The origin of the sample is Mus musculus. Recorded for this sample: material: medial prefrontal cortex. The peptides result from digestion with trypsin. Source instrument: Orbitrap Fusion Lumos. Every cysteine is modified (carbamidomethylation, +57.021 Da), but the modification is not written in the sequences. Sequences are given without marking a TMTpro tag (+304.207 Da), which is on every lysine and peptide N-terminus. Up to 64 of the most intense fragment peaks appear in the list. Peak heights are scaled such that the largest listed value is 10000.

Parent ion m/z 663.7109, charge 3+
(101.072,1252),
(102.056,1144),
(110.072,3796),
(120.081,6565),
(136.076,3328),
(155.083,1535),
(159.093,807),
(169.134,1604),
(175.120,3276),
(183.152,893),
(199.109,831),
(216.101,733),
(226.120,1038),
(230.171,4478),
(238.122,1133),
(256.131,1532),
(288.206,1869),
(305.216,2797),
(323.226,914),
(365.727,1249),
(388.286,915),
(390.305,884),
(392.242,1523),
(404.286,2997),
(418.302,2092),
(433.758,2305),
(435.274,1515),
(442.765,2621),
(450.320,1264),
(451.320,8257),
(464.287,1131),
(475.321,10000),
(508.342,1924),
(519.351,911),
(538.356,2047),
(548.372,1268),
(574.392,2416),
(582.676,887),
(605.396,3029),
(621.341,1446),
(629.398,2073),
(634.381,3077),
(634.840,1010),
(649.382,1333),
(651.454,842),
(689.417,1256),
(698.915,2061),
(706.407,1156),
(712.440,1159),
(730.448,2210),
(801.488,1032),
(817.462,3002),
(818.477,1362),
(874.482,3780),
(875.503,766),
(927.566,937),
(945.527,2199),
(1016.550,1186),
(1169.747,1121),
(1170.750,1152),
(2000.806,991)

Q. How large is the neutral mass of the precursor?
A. Applying (m/z − 1.00728) × 3 yields 1988.111 Da.

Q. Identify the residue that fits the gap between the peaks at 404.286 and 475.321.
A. Difference 71.035, in line with alanine (A) (residue mass 71.037).

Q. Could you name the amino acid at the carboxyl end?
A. R, arginine.

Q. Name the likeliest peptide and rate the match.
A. {"VAPGTATAAAGPVADLFR": "99%"}

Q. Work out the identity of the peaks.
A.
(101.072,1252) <n/a>,
(102.056,1144) <n/a>,
(110.072,3796) <n/a>,
(120.081,6565) <F immonium>,
(136.076,3328) <n/a>,
(155.083,1535) <n/a>,
(159.093,807) <n/a>,
(169.134,1604) <n/a>,
(175.120,3276) <y1>,
(183.152,893) <n/a>,
(199.109,831) <n/a>,
(216.101,733) <n/a>,
(226.120,1038) <int APG>,
(230.171,4478) <n/a>,
(238.122,1133) <int PGT-H2O>,
(256.131,1532) <int PGT>,
(288.206,1869) <n/a>,
(305.216,2797) <whole tag>,
(323.226,914) <n/a>,
(365.727,1249) <n/a>,
(388.286,915) <n/a>,
(390.305,884) <n/a>,
(392.242,1523) <n/a>,
(404.286,2997) <b1>,
(418.302,2092) <n/a>,
(433.758,2305) <n/a>,
(435.274,1515) <y3>,
(442.765,2621) <n/a>,
(450.320,1264) <n/a>,
(451.320,8257) <n/a>,
(464.287,1131) <n/a>,
(475.321,10000) <b2>,
(508.342,1924) <n/a>,
(519.351,911) <n/a>,
(538.356,2047) <n/a>,
(548.372,1268) <n/a>,
(574.392,2416) <n/a>,
(582.676,887) <n/a>,
(605.396,3029) <n/a>,
(621.341,1446) <y5>,
(629.398,2073) <b4>,
(634.381,3077) <n/a>,
(634.840,1010) <n/a>,
(649.382,1333) <n/a>,
(651.454,842) <n/a>,
(689.417,1256) <n/a>,
(698.915,2061) <n/a>,
(706.407,1156) <n/a>,
(712.440,1159) <b5-H2O>,
(730.448,2210) <b5>,
(801.488,1032) <b6>,
(817.462,3002) <y7>,
(818.477,1362) <n/a>,
(874.482,3780) <y8>,
(875.503,766) <n/a>,
(927.566,937) <n/a>,
(945.527,2199) <y9>,
(1016.550,1186) <y10>,
(1169.747,1121) <n/a>,
(1170.750,1152) <n/a>,
(2000.806,991) <n/a>

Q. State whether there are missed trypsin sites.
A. The peptide contains none.

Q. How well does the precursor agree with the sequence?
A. The theoretical m/z is 663.7078, which gives an error of +4.7 ppm.

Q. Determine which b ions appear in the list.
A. b1, b2, b4, b5 and b6.